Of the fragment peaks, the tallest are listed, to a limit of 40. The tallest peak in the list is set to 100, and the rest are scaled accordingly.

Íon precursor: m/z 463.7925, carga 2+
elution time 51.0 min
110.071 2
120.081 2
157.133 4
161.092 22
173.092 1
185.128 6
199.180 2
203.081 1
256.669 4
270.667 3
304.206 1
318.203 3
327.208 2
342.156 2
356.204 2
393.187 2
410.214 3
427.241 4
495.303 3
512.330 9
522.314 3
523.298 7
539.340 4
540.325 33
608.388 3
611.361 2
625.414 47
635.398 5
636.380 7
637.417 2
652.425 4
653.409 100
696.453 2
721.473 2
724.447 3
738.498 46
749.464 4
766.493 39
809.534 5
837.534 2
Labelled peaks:
y2 +AA	161.092
b3 +QAR	356.204
b4 +A	427.241
b5 +L	540.325
b5²⁺	270.667
b6 +L	653.409
b6²⁺	327.208
b7 +L	766.493
b8 +A	837.534
b4-NH3	410.214
b5-H2O	522.314
b5-NH3	523.298
b6-H2O	635.398
b6-NH3	636.380
b6-H2O²⁺	318.203
b7-NH3	749.464
a5	512.330
a6	625.414
a7	738.498
a8	809.534
int AL-CO	157.133
int AL	185.128
Best candidate: QARALLLAA
Conf.: firm
Modified residues: none; Monoisotopic mass: 925.5709 Da; Error: -0.5 ppm; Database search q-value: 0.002; Protein: Serine protease HTRA3 (HTRA3, P83110); Species: Homo sapiens; Measured neutral mass: 925.570 Da

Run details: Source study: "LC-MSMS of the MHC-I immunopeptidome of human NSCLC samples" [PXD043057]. The biological material was derived from Homo sapiens. The sample: material: lung tumor tissue; clinical group: non-small cell lung carcinoma; extract: MHC class I immunoprecipitation (W6/32), eluted peptides. These peptides were analyzed without prior protease digestion. Acquisition instrument: orbitrap.